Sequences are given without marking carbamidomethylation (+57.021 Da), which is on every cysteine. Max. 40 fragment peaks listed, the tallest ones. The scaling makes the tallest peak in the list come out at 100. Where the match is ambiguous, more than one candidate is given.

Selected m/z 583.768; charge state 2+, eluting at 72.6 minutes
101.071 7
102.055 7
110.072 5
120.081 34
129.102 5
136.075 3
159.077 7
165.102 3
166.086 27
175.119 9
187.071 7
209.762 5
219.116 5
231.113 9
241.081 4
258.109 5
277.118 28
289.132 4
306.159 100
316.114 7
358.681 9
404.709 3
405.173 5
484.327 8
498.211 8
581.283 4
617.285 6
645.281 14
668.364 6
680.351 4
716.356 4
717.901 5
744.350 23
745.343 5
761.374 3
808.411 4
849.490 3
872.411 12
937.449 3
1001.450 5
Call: M(ox)VNHFVQEF - good
Modifications: oxidation on M1; Chemical formula: C53H75N13O15S; Explained intensity: 51%; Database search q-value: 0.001; Neutral mass: 1165.521 Da; Order not shown by the fragments: M1-H4
What each peak is:
101.071 7 imm. Q
102.055 7 imm. E
110.072 5 imm. H
120.081 34 imm. F
129.102 5 ?
136.075 3 ?
159.077 7 ?
165.102 3 ?
166.086 27 y1+
175.119 9 ?
187.071 7 ?
209.762 5 ?
219.116 5 a2+
231.113 9 ?
241.081 4 ?
258.109 5 internal QE
277.118 28 y2-H2O+
289.132 4 ?
306.159 100 ?
316.114 7 ?
358.681 9 ?
404.709 3 ?
405.173 5 y3-H2O+
484.327 8 ?
498.211 8 b4+
581.283 4 b5-CH4SO+
617.285 6 a5+
645.281 14 b5+
668.364 6 ?
680.351 4 b6-CH4SO+
716.356 4 a6+
717.901 5 ?
744.350 23 b6+
745.343 5 ?
761.374 3 ?
808.411 4 b7-CH4SO+
849.490 3 ?
872.411 12 b7+
937.449 3 b8-CH4SO+
1001.450 5 b8+

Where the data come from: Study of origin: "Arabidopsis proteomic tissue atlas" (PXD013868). The sample comes from Arabidopsis thaliana. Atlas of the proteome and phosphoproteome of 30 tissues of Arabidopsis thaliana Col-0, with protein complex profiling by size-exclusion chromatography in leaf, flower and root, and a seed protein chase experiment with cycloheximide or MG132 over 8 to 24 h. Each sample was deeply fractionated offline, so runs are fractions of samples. Sample conditions: strain: Columbia-0; genotype: wild type. Proteins were proteolysed with trypsin. MS instrument: Q Exactive HF | fragmentation: HCD.